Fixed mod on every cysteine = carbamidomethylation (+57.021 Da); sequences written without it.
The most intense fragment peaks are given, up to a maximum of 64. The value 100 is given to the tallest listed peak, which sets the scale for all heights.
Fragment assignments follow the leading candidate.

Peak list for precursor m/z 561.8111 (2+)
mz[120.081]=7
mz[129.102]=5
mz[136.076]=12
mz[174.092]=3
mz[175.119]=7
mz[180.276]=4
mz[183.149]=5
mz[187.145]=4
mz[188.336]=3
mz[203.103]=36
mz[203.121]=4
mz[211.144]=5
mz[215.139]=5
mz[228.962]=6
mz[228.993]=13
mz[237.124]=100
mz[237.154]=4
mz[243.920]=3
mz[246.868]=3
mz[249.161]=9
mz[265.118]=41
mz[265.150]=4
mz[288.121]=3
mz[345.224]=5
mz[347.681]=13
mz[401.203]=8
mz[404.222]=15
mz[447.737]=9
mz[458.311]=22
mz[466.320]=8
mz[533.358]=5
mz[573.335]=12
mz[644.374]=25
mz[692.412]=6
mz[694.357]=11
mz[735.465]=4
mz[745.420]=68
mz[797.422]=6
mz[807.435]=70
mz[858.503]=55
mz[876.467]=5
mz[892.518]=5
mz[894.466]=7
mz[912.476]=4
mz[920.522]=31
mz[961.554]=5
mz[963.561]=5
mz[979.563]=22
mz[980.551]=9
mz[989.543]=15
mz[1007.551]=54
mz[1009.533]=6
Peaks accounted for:
  175.119 y1
  345.224 y3
  458.311 y4
  573.335 y5
  644.374 y6
  745.420 y7
  858.503 y8
  265.118 b2
  237.124 a2
  187.145 internal IT-28
  215.139 internal IT
  288.121 internal TAD
  401.203 internal ITAD
  136.076 imm Y
Call: TYITADIVAR (confidence 99%)
Modifications: none; Formula: C50H83N13O16; Theoretical neutral mass: 1121.6081 Da; Backbone bonds with an ion: 7 of 9; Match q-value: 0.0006; Neutral mass: 1121.608 Da

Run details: Experimental condition: organism: Metallosphaera javensis; material: whole cells; treatment: none (host monoculture). Protease for the digest: trypsin. Run on Orbitrap Exploris 480, fragmented with HCD.